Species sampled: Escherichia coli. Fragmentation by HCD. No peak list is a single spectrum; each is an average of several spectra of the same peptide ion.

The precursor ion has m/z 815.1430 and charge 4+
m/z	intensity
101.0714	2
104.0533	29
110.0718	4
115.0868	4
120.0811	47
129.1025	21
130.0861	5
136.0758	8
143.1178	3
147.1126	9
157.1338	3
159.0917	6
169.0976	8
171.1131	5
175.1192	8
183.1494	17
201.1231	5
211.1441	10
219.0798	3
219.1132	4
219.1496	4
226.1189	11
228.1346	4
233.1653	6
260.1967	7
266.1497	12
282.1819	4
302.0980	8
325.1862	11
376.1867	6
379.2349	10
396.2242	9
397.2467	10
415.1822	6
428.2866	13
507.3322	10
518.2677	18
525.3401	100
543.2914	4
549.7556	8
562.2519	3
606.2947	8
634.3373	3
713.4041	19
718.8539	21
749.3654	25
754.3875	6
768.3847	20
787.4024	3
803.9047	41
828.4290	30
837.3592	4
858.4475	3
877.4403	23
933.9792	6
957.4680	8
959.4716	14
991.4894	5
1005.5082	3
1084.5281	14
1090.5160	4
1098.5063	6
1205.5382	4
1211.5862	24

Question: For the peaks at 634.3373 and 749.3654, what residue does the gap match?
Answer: Subtraction gives 115.0281, which matches the residue mass of aspartate (D) (115.0269).

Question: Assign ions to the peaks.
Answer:
y1 +K 147.1126
y2 +L 260.1967
y4 +PA 428.2866
y5 +P 525.3401
y7 +GM 713.4041
y8 +D 828.4290
y9 +M 959.4716
y10 +M 1090.5160
y11 +D 1205.5382
b5 634.3373
b6 +D 749.3654
b9 +PHD 1098.5063
b9(2+) 549.7556
b10 +I 1211.5862
b10(2+) 606.2947
b12(2+) +PQ 718.8539
b13(2+) +V 768.3847
b14(2+) +A 803.9047
b15(2+) +F 877.4403
b16(2+) +I 933.9792
b17(2+) +D 991.4894
b19(2+) +AD 1084.5281
y1-H2O 129.1025
y1-NH3 130.0861
internal VA-CO 143.1178
internal PA 169.0976
internal VA 171.1131
internal IP-CO 183.1494
internal IP 211.1441
internal AF 219.1132
internal PQ 226.1189
internal QV 228.1346
internal PPA 266.1497
internal PAL 282.1819
internal DAD 302.0980
internal PQV 325.1862
internal FID 376.1867
internal PPAL 379.2349
internal PQVA 396.2242
internal IDAD 415.1822
internal PQVAF 543.2914
Imm-Q 101.0714
Imm-M 104.0533
Imm-H 110.0718
Imm-F 120.0811

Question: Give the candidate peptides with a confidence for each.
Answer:
1. KFVC[Carbamidomethyl]VDPHDIPQVAFIDADMMDGMPPALK	99%

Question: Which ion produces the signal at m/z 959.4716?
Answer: m/z: 959.4716 | Ion: y9 | Description: the last 9 residues (MDGMPPALK), charge 1+